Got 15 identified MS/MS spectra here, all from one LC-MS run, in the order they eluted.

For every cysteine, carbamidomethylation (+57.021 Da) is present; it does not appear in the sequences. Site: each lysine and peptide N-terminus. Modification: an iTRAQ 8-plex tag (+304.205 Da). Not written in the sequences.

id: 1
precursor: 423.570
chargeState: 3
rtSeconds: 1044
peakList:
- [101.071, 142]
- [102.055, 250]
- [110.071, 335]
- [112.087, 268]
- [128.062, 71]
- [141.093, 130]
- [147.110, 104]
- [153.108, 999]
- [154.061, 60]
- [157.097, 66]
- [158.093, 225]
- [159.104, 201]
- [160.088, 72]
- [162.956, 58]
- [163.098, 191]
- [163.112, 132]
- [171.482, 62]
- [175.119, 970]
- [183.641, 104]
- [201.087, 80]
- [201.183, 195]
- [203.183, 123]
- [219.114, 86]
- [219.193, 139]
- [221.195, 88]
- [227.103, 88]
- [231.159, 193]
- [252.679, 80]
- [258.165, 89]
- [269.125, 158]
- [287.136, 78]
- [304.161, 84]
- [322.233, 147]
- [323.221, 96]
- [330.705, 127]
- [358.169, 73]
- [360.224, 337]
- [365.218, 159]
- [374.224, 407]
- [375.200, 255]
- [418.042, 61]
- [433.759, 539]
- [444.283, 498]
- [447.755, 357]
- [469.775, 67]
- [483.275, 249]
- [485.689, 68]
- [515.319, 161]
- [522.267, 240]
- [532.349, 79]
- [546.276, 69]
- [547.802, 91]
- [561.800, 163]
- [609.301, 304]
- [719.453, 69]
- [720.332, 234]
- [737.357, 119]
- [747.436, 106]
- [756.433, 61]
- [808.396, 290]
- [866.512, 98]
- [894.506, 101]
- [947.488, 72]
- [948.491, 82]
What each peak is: 101.07 imm Q | 102.06 imm E | 112.09 imm R-NH3 | 158.09 y1-NH3 | 175.12 y1 | 201.09 int. AE | 219.11 int. FA | 231.16 b1^2 | 258.17 b2-NH3^2 | 287.14 y2-NH3 | 304.16 y2 | 330.71 b3^2 | 358.17 y3-NH3 | 365.22 b4-H2O^2 | 374.22 b4^2 | 375.20 y3 | 447.76 b5^2 | 483.28 b6^2 | 515.32 b2-NH3 | 522.27 y4 | 532.35 b2 | 547.80 b7^2 | 609.30 y5 | 720.33 y6-NH3 | 737.36 y6 | 747.44 b4 | 808.40 y7 | 866.51 a5 | 894.51 b5
Matches:
1. RAQSFAER - near certain, 99%
Matched intensity: 51%
Cleavages seen: 7 of 7
Order taken from the database: none

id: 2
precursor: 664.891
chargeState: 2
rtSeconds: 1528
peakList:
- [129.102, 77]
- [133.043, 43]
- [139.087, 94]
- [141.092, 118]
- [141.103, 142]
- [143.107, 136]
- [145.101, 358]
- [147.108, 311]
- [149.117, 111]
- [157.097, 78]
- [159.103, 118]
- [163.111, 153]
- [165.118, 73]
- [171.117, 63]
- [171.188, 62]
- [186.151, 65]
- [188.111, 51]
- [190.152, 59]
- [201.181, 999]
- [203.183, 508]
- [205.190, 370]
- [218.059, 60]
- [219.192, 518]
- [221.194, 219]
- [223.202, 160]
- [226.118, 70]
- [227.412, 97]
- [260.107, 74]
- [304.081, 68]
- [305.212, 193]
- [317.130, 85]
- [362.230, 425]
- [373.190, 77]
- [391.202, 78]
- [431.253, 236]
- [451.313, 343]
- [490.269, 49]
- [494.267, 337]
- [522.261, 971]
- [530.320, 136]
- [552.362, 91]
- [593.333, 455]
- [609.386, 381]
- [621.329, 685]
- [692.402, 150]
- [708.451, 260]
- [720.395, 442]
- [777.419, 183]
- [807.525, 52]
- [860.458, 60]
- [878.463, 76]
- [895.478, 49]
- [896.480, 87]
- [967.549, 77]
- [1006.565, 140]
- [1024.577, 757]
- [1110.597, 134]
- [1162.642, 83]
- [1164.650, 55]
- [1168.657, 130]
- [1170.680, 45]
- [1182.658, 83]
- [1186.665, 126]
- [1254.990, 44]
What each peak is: 133.04 imm C(cam) | 305.21 cleaved tag | 362.23 b1 | 451.31 y1 | 494.27 a2 | 522.26 b2 | 552.36 y2 | 593.33 a3 | 609.39 y3 | 621.33 b3 | 692.40 a4 | 708.45 y4 | 720.40 b4 | 777.42 b5 | 807.53 y5 | 860.46 b6-H2O | 878.46 b6 | 967.55 y6
Matches:
1. GCVVGTK - near certain, 99%
Matched intensity: 41%
Cleavages seen: 6 of 6
Order taken from the database: none

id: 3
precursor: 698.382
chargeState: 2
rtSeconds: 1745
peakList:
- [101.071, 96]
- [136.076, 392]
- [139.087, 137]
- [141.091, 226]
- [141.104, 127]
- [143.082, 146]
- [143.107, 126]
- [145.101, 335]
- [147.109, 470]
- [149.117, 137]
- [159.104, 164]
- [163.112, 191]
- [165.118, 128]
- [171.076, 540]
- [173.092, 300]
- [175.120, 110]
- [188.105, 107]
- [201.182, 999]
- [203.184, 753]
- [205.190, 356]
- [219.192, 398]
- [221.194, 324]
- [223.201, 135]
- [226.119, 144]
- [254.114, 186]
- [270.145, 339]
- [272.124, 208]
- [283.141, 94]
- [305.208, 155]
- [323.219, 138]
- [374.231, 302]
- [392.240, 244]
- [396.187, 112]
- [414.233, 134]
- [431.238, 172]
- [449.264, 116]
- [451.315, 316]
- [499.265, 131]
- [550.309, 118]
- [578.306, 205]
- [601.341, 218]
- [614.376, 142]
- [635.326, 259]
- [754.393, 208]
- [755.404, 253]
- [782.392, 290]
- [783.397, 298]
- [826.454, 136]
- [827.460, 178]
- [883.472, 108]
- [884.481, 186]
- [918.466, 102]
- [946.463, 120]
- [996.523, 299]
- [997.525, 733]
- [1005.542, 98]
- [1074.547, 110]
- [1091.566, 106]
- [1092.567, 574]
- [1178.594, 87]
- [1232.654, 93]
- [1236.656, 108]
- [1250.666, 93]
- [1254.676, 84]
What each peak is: 136.08 imm Y | 305.21 cleaved tag | 392.24 b1 | 449.26 b2 | 451.32 y1 | 550.31 a3 | 578.31 b3 | 614.38 y2 | 635.33 b4 | 782.39 b5
Matches:
1. SGEGFYK - very likely, 90%
Matched intensity: 15%
Cleavages seen: 6 of 6
Order taken from the database: none

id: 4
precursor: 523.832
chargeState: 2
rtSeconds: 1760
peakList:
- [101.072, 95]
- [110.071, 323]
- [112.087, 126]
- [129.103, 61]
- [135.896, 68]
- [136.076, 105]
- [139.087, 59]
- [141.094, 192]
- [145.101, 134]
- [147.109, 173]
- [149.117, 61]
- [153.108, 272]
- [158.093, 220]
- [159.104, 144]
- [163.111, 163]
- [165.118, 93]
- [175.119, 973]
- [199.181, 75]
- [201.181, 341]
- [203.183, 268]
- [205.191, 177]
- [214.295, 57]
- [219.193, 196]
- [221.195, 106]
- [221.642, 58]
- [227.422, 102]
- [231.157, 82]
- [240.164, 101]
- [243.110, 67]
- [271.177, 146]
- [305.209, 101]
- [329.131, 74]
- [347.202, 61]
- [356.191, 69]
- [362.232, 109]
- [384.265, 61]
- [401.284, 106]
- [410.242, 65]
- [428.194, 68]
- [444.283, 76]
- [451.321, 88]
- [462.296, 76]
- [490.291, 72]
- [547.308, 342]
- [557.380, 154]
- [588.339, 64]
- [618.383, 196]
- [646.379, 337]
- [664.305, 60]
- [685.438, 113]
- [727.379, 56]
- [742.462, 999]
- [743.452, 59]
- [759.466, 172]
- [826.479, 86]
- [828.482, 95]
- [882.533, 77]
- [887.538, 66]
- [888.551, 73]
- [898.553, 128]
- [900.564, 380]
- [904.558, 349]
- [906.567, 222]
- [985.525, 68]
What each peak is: 101.07 imm Q | 112.09 imm R-NH3 | 158.09 y1-NH3 | 175.12 y1 | 271.18 y2-NH3 | 362.23 b1 | 384.27 y3-NH3 | 401.28 y3 | 462.30 a2 | 490.29 b2 | 547.31 b3 | 557.38 y5 | 618.38 a4 | 646.38 b4 | 685.44 y6 | 759.47 b5
Matches:
1. GQGVLIR - near certain, 98%
Matched intensity: 32%
Cleavages seen: 6 of 6
Order taken from the database: none

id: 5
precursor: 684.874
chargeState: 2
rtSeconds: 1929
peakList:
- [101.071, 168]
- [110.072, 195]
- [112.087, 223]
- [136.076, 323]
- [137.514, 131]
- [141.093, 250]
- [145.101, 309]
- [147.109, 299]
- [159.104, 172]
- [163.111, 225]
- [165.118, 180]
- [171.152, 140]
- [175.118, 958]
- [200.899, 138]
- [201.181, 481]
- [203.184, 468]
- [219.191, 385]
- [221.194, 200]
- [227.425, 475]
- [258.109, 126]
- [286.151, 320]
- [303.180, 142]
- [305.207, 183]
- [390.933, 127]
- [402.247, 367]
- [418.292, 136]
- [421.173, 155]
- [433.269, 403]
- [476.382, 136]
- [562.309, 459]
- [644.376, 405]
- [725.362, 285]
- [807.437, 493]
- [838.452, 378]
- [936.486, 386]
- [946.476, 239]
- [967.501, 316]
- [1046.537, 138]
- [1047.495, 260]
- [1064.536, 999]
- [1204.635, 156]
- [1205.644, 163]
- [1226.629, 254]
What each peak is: 101.07 imm Q | 112.09 imm R-NH3 | 136.08 imm Y | 175.12 y1 | 286.15 y2-NH3 | 303.18 y2 | 402.25 y3 | 433.27 b1 | 562.31 b2 | 644.38 y5 | 807.44 y6 | 838.45 b4 | 936.49 y7 | 967.50 b5
Matches:
1. QEYLEVQR - near certain, 99%
Matched intensity: 42%
Cleavages seen: 7 of 7
Organism: Capra hircus
Order taken from the database: none

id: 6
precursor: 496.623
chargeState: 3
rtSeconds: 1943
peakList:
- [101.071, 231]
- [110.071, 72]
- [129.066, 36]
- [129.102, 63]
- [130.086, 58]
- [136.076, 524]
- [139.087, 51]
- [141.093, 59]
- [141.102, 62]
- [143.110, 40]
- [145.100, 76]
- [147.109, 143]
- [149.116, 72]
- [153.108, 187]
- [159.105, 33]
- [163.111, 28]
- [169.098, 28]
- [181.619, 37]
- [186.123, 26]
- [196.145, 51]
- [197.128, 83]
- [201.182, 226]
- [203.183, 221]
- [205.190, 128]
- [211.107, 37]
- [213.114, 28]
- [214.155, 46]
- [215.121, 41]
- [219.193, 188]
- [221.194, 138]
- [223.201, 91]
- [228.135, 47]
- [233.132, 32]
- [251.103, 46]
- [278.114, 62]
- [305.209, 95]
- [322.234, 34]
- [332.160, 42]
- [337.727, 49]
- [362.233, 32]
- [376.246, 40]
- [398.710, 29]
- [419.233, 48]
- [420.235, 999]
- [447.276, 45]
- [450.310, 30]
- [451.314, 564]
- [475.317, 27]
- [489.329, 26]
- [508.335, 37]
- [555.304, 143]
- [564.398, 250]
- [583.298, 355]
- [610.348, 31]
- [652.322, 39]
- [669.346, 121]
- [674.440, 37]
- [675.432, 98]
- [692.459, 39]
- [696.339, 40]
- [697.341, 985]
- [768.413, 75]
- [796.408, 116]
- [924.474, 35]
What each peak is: 101.07 imm Q | 136.08 imm Y | 228.14 int. VQ | 278.11 int. YN | 305.21 cleaved tag | 420.24 b1 | 451.31 y1 | 555.30 a2 | 564.40 y2 | 583.30 b2 | 669.35 a3 | 675.43 y3-NH3 | 692.46 y3 | 697.34 b3 | 768.41 a4 | 796.41 b4 | 924.47 b5
Matches:
1. DYNVQIK - near certain, 99%
Matched intensity: 61%
Cleavages seen: 6 of 6
Order taken from the database: none

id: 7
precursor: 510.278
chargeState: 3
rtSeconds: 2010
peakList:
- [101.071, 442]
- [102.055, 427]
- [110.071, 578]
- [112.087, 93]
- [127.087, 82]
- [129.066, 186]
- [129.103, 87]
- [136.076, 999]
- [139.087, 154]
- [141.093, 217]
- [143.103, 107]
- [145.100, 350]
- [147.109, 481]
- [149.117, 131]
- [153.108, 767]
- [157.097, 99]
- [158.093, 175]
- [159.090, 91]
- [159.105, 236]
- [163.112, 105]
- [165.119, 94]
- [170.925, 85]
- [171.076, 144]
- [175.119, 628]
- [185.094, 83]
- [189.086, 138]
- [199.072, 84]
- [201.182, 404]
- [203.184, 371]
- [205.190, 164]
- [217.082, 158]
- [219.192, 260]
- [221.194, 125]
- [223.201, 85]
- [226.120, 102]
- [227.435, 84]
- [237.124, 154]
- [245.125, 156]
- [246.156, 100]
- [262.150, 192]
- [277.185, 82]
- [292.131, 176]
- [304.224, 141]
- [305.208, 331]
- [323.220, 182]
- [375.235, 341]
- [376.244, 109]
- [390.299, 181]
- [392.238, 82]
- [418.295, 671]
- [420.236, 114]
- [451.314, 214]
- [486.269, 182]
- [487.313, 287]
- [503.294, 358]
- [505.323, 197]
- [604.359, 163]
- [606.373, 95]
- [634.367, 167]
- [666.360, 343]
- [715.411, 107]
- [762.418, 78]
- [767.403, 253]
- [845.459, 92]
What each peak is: 101.07 imm Q | 102.06 imm E | 112.09 imm R-NH3 | 136.08 imm Y | 158.09 y1-NH3 | 175.12 y1 | 245.13 y2-NH3 | 262.15 y2 | 375.24 y3 | 390.30 a1 | 418.30 b1 | 486.27 y4-NH3 | 487.31 b2-H2O | 503.29 y4 | 505.32 b2 | 606.37 a3 | 634.37 b3 | 666.36 y5 | 762.42 b4 | 767.40 y6 | 845.46 b5-H2O
Matches:
1. ISEQTYQLSR - near certain, 99%
Matched intensity: 44%
Cleavages seen: 9 of 9
Order taken from the database: none

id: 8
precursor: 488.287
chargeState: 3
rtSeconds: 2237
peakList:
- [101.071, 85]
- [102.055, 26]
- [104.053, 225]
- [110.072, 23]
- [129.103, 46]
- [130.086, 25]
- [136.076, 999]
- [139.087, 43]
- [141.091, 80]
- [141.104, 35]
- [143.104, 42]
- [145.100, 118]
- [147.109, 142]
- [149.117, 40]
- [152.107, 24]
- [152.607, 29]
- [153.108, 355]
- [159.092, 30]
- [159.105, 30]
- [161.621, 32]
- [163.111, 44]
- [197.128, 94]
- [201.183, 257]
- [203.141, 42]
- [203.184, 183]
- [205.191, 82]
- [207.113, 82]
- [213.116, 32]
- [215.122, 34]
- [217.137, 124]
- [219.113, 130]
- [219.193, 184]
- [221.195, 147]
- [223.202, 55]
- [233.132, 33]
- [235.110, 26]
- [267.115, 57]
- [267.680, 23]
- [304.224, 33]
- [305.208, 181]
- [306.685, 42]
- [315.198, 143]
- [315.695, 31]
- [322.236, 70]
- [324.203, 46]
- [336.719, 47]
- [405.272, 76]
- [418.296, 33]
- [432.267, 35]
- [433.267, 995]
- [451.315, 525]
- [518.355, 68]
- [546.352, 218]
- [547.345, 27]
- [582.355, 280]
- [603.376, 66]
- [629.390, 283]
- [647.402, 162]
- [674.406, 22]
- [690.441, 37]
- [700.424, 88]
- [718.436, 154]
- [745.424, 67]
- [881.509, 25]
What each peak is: 101.07 imm Q | 104.05 imm M | 136.08 imm Y | 305.21 cleaved tag | 405.27 a1 | 433.27 b1 | 451.32 y1 | 518.36 a2 | 546.35 b2 | 582.36 y2 | 629.39 b3-H2O | 647.40 b3 | 690.44 a4 | 700.42 b4-H2O | 718.44 b4 | 745.42 y3 | 881.51 b5
Matches:
1. QLTAYMK - near certain, 99%
Matched intensity: 57%
Cleavages seen: 6 of 6
Order taken from the database: none

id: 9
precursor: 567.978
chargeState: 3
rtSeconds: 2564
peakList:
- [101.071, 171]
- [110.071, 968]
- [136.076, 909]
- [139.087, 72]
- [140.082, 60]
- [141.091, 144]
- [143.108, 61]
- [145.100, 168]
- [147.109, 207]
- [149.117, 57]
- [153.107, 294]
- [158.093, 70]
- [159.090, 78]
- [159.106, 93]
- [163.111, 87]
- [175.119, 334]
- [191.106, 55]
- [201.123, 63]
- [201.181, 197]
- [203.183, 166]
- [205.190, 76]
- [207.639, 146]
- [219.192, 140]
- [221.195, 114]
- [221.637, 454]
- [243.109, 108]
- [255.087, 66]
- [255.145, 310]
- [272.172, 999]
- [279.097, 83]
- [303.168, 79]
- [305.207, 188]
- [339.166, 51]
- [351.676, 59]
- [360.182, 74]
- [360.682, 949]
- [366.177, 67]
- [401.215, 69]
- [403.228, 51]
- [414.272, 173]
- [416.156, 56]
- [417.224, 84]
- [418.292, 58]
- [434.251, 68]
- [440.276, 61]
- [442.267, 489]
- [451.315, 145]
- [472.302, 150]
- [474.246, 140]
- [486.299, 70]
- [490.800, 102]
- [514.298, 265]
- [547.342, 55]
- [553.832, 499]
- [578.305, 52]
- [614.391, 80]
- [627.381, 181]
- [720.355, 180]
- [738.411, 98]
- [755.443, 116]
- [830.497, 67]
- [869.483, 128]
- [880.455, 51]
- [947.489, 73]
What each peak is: 101.07 imm Q | 110.07 imm H | 136.08 imm Y | 158.09 y1-NH3 | 175.12 y1 | 221.64 b1^2 | 243.11 int. NQ | 255.15 y2-NH3 | 272.17 y2 | 279.10 int. YD | 303.17 b2^2 | 351.68 b3-H2O^2 | 360.68 b3^2 | 401.22 y3 | 414.27 a1 | 417.22 b4^2 | 442.27 b1 | 474.25 b5^2 | 514.30 y4 | 627.38 y5 | 720.36 b3 | 738.41 y6-NH3 | 755.44 y6 | 869.48 y7 | 947.49 b5
Matches:
1. HYDLNQLLEPR - near certain, 99%
Matched intensity: 64%
Cleavages seen: 10 of 10
Order taken from the database: none

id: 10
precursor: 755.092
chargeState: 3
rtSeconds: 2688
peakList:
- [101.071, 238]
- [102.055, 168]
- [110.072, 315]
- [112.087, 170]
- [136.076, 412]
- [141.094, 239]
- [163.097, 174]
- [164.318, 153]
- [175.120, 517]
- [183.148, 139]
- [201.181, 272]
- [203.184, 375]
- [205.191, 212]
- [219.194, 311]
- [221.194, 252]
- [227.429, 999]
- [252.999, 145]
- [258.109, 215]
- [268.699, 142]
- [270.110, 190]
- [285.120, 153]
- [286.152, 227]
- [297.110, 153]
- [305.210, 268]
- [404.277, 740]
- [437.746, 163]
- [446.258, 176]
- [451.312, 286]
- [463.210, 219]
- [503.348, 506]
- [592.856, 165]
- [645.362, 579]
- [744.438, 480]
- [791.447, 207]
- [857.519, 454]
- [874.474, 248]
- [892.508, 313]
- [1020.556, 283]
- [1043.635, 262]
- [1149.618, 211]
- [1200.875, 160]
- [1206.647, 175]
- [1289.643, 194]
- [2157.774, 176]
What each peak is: 101.07 imm Q | 102.06 imm E | 112.09 imm R-NH3 | 175.12 y1 | 286.15 y2-NH3 | 305.21 cleaved tag | 404.28 b1 | 503.35 b2 | 645.36 y5 | 744.44 y6 | 791.45 b6 | 857.52 y7 | 892.51 b7 | 1020.56 b8 | 1043.64 y9 | 1149.62 b9 | 1289.64 b11-H2O
Matches:
1. VVSGSGTQEASVLVTIQQR - near certain, 99%
Matched intensity: 47%
Cleavages seen: 11 of 18
Order taken from the database: S3-G6, S11-V12, T15-Q18

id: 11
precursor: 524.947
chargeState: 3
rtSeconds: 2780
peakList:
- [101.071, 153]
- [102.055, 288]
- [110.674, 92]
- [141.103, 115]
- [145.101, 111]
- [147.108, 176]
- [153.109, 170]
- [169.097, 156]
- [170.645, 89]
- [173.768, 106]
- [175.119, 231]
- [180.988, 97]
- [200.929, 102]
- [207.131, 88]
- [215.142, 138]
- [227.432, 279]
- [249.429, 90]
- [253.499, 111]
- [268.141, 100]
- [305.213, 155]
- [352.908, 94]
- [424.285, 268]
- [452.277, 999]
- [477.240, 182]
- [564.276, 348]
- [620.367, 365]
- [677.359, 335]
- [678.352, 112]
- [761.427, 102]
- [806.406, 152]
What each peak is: 101.07 imm Q | 102.06 imm E | 141.10 int. PA-CO | 169.10 int. PA | 175.12 y1 | 305.21 cleaved tag | 424.29 a1 | 452.28 b1 | 477.24 y4 | 564.28 y5 | 620.37 b3 | 677.36 y6 | 806.41 y7
Matches:
1. FPAFELSSSQR - near certain, 99%
Matched intensity: 65%
Cleavages seen: 7 of 10
Order taken from the database: P2-A3, S8-Q10

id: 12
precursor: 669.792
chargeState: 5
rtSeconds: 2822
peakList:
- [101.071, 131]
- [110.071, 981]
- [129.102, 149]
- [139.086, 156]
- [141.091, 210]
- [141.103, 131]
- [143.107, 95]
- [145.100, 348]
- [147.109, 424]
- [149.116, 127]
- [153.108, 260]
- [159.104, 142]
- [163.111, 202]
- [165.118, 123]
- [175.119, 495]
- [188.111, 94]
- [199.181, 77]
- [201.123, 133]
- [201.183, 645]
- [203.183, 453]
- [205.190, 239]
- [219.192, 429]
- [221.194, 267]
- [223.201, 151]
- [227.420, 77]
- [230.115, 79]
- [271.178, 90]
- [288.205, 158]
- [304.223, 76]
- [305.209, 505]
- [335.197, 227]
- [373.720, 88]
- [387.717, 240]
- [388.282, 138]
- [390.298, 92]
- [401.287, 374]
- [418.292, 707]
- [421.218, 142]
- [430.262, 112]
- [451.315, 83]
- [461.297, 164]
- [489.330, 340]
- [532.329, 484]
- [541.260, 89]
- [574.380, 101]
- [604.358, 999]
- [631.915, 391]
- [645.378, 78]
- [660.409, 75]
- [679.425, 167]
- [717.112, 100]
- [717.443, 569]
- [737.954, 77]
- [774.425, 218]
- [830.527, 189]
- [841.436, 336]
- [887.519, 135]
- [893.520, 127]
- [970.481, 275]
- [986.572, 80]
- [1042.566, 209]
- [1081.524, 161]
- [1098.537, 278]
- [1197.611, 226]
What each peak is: 101.07 imm Q | 110.07 imm H | 175.12 y1 | 271.18 y2-NH3 | 288.21 y2 | 335.20 y5^2 | 390.30 a1 | 401.29 y3 | 418.29 b1 | 421.22 y7^2 | 489.33 b2 | 532.33 y4 | 541.26 y9-NH3^2 | 774.43 int. PDKE | 841.44 y7 | 887.52 int. PDKEI | 970.48 y8 | 1042.57 y15^2 | 1081.52 y9-NH3 | 1098.54 y9 | 1197.61 y10
Matches:
1. IANLLKPDKEIVQEGDHMIIR - near certain, 99%
Matched intensity: 40%
Cleavages seen: 12 of 20
Order taken from the database: N3-K6, P7-I11, G15-D16

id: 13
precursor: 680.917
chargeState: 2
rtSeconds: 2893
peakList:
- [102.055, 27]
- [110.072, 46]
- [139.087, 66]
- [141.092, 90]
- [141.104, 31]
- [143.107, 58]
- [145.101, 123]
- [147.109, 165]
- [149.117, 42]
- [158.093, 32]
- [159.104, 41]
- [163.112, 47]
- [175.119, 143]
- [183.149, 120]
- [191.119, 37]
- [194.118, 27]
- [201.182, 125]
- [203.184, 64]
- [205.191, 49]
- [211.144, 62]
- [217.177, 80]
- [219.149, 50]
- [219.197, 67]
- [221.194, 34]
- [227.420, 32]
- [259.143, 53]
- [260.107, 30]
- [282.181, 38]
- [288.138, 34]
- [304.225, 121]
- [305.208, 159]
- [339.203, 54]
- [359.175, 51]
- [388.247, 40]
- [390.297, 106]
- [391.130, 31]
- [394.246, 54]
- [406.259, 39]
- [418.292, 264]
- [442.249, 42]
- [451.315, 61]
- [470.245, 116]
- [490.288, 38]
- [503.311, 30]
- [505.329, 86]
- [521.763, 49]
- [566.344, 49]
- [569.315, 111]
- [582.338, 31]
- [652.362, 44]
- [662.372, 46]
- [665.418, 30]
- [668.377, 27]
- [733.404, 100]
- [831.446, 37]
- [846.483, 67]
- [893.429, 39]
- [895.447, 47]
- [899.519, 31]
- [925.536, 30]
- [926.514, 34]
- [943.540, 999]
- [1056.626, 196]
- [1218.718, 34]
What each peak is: 158.09 y1-NH3 | 175.12 y1 | 259.14 y2-NH3 | 260.11 int. AGM | 282.18 int. PIA | 288.14 int. GMV | 339.20 int. PIAG | 359.18 int. AGMV | 390.30 a1 | 418.29 b1 | 470.25 int. PIAGM | 569.32 int. PIAGMV | 662.37 y6 | 733.40 y7 | 846.48 y8 | 925.54 y9-H2O | 926.51 y9-NH3 | 943.54 y9
Matches:
1. IPIAGMVVTR - near certain, 99%
Matched intensity: 45%
Cleavages seen: 5 of 9
Organism: Capra hircus
Order taken from the database: G5-T9

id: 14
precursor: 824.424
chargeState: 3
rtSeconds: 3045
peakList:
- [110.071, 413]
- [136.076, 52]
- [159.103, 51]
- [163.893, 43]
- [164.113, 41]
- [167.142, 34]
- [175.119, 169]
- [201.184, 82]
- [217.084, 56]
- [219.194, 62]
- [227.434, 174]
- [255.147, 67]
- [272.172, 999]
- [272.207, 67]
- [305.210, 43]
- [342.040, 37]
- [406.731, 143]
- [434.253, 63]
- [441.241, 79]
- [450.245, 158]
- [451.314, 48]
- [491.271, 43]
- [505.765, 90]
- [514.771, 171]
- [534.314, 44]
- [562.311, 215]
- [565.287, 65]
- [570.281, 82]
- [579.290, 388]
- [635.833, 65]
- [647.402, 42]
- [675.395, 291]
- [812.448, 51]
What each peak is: 110.07 imm H | 136.08 imm Y | 175.12 y1 | 255.15 y2-NH3 | 272.17 y2 | 305.21 cleaved tag | 406.73 b5^2 | 434.25 b1 | 441.24 b6-H2O^2 | 450.25 b6^2 | 491.27 b2 | 505.77 b7-H2O^2 | 514.77 b7^2 | 534.31 a3 | 562.31 b3 | 570.28 b8-H2O^2 | 579.29 b8^2 | 635.83 b9^2 | 647.40 a4 | 675.40 b4 | 812.45 b5
Matches:
1. EGALHSEEIVYDLNPLDPR - near certain, 99%
Matched intensity: 83%
Cleavages seen: 11 of 18
Organism: Capra hircus
Order taken from the database: V10-D17

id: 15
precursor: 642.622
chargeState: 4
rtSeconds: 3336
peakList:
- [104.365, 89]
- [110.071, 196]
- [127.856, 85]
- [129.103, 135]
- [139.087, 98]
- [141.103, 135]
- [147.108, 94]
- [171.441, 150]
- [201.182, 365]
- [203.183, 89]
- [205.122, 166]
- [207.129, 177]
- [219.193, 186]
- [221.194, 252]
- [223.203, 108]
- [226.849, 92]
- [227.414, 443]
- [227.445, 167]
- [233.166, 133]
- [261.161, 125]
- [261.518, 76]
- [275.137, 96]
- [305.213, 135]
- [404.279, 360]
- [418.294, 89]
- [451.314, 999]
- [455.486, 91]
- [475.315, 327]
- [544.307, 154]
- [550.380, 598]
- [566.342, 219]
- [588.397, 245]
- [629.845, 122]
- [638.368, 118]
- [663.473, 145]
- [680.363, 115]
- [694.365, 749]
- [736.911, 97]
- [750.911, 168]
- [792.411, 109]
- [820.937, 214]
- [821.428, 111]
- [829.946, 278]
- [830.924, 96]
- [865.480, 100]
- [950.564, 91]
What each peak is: 110.07 imm H | 233.17 int. IF-CO | 261.16 int. IF | 305.21 cleaved tag | 404.28 b1 | 451.31 y1 | 475.32 b2 | 544.31 b8^2 | 550.38 y2 | 588.40 b3 | 629.85 b10^2 | 638.37 p-NH3^4 | 663.47 y3 | 694.37 b11^2 | 750.91 b12^2 | 820.94 b14-H2O^2 | 821.43 b14-NH3^2 | 829.95 b14^2 | 950.56 b7
Matches:
1. VAIFGGTHGNELTGVFLVK - near certain, 99%
Matched intensity: 57%
Cleavages seen: 12 of 18
Organism: Capra hircus
Order taken from the database: F4-T7, G9-N10, T13-G14, V15-F16

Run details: Origin (species): Capra hircus. Experimental condition: strain: Anhui white goat; material: ovary; itraq mix: prepubertal and pubertal ovaries. The peptides come from proteins digested with trypsin. The data come from Q Exactive HF.